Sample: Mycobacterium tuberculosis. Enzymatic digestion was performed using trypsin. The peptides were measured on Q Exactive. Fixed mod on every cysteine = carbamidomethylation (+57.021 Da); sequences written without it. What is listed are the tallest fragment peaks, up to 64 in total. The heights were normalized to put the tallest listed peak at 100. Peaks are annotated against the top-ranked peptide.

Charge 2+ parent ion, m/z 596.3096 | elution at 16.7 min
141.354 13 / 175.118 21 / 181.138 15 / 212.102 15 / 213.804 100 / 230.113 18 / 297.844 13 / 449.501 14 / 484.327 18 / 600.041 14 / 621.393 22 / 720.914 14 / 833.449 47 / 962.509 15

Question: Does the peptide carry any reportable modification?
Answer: No.

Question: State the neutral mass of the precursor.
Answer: In daltons, 1190.605, from (m/z − 1.00728) × 2.

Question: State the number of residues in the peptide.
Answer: Residues: 11.

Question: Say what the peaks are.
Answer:
175.118  y1
484.327  y4
621.393  y5
833.449  y7
962.509  y8
230.113  b3
212.102  b3-H2O

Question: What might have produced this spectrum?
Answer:
  AGTEPDHPLVR - 99%